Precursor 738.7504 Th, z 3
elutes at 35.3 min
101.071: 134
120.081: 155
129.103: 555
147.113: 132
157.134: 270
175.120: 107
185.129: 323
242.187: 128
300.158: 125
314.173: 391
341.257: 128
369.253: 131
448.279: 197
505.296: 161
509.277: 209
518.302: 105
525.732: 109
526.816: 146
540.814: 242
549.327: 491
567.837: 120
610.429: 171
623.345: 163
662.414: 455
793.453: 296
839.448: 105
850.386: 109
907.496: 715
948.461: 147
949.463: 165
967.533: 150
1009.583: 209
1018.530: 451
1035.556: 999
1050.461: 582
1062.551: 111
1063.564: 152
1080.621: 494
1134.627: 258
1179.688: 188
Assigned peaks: 101.071 is imm. Q, 129.103 is y1-H2O, 147.113 is y1, 242.187 is b2, 341.257 is b3, 369.253 is int VIGV, 448.279 is y4, 505.296 is b12++, 509.277 is y9-H2O++, 540.814 is b13++, 549.327 is y5, 610.429 is b6, 662.414 is y6, 793.453 is y7, 907.496 is y8, 1009.583 is b12, 1018.530 is y9-NH3, 1035.556 is y9, 1080.621 is b13, 1134.627 is y10, 1179.688 is b14
Best hit: IKVIGVGGGGGNAVQNMITSTLK, probability 0.99
Modified residues: none | Formula: C95H168N28O30S | Theoretical neutral mass: 2213.2202 Da | Cleavages seen: 12 of 22 | Taxon: Nitratidesulfovibrio vulgaris | Precursor neutral mass: 2213.229 Da | Stretches of unproven order: I1-K2, I4-V6, G7-N12, S20-L22

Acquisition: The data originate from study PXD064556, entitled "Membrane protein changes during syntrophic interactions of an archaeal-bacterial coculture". Organisms in this study: Nitratidesulfovibrio vulgaris str. Hildenborough and Methanococcus maripaludis S2. Sample details: material: whole cells; medium: CCMA medium, anaerobic, 37 °C; time: stationary phase. Protease used: trypsin. Data were collected with HCD fragmentation on Orbitrap Exploris 480.